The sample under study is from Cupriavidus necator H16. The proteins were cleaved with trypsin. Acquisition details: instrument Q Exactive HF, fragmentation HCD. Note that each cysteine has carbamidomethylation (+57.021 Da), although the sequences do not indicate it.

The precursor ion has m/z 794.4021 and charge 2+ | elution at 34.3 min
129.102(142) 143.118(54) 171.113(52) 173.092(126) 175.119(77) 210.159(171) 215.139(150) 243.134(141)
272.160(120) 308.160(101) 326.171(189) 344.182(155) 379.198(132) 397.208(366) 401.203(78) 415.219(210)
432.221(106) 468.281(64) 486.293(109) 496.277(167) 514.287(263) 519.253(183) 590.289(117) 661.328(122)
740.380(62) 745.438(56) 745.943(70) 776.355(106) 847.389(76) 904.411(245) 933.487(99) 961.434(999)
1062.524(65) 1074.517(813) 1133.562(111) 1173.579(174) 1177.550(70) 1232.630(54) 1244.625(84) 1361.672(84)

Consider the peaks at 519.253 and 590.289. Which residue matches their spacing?
It works out to 71.036, which fits alanine (A) (residue mass 71.037).

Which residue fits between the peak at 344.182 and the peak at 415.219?
The observed gap, 71.037, agrees with the residue mass of alanine (A), 71.037.

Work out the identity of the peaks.
m/z 129.102: y1-H2O
m/z 143.118: int. AV-CO
m/z 171.113: int. AV
m/z 173.092: int. TA
m/z 215.139: a2
m/z 243.134: b2
m/z 272.160: int. TAV
m/z 326.171: b3-H2O
m/z 344.182: b3
m/z 397.208: b4-H2O
m/z 415.219: b4
m/z 432.221: y4
m/z 486.293: a5
m/z 496.277: b5-H2O
m/z 514.287: b5
m/z 519.253: y5
m/z 590.289: y6
m/z 661.328: y7
m/z 776.355: y8
m/z 847.389: y9
m/z 904.411: y10
m/z 961.434: y11
m/z 1074.517: y12
m/z 1173.579: y13
m/z 1244.625: y14

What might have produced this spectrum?
ELTAVIGGADAASGNNK (almost certain)

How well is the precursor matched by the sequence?
Since the calculated m/z is 794.4023, the error works out to -0.2 ppm.